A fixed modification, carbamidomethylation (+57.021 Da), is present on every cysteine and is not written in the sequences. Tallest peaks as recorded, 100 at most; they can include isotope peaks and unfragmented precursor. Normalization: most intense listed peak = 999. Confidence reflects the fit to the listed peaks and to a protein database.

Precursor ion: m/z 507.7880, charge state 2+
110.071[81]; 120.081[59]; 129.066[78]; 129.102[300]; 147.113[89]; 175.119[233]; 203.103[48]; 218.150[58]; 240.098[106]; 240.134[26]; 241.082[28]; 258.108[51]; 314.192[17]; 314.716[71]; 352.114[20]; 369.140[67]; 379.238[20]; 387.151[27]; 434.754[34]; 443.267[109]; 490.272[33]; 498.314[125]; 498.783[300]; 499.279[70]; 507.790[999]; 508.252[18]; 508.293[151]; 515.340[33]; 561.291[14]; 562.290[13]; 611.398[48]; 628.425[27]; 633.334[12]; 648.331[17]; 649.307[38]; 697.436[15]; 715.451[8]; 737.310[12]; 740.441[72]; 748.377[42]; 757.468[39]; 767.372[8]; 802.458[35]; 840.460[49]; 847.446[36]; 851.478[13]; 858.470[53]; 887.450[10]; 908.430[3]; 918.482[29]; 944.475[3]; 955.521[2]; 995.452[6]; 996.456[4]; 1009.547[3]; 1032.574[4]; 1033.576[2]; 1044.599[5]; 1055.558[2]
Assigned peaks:
- y1 +R, 175.119
- y4 +ALR, 515.340
- y5 +I, 628.425
- y5²⁺, 314.716
- y6 +E, 757.468
- y6²⁺, 379.238
- y7²⁺ +Q, 443.267
- b2 +EQ, 258.108
- b3 +E, 387.151
- b7, 840.460
- y2-NH3, 314.192
- y4-NH3, 498.314
- y5-NH3, 611.398
- y6-NH3, 740.441
- y7-NH3²⁺, 434.754
- b2-H2O, 240.098
- b2-NH3, 241.082
- b3-H2O, 369.140
- prec-H2O²⁺, 498.783
- prec²⁺, 507.790
- prec²⁺ isotope, 508.293
Possible peptides:
- EQEIALRR [confident]
Error: -0.3 ppm | Matched intensity: 67% | Cleavages seen: 5 of 7 | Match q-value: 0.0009 | Protein: GRB10-interacting GYF protein 2 (GIGYF2, Q6Y7W6) | Organism: Homo sapiens

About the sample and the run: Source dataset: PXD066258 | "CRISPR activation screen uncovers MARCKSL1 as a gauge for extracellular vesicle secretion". Organism of origin: Homo sapiens. Proteolysis: trypsin. Fragmentation type: HCD.